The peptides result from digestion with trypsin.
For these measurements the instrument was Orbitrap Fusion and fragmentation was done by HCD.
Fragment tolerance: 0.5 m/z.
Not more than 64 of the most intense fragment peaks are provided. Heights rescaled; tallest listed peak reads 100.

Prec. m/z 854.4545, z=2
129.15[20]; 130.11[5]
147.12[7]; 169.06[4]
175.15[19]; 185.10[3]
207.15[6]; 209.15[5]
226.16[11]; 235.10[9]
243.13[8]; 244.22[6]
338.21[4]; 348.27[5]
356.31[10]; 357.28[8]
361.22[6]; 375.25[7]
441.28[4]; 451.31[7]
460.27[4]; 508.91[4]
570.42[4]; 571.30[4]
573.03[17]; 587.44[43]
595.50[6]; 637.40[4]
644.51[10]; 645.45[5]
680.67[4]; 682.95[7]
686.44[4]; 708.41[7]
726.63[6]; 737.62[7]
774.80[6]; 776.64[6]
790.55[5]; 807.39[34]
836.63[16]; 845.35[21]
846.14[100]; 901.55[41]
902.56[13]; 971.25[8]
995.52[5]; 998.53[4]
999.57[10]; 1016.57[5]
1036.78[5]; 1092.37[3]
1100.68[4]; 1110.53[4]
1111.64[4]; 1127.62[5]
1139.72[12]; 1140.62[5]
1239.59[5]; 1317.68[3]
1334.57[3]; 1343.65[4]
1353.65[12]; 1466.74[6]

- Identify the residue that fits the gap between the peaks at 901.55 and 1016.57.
  A gap of 115.02 fits aspartate (D), residue mass 115.03.

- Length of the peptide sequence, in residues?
  It has 14 residues.

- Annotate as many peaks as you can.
  y1 (175.15), a2 (207.15), b2 (235.10), b3 (348.27), y7²⁺ (451.31), y3 (460.27), y8²⁺ (508.91), y4-H2O (570.42), y4-NH3 (571.30), y9²⁺ (573.03), y10²⁺ (637.40), y12²⁺ (737.62), b7 (807.39), prec-H2O²⁺ (845.35), y7 (901.55), y7 isotope (902.56), y8-H2O (998.53), y8-NH3 (999.57), y8 (1016.57), y9-NH3 (1127.62), y11-NH3 (1343.65)

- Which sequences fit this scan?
  SFLSEKDSLLQRER
Match probability: 99%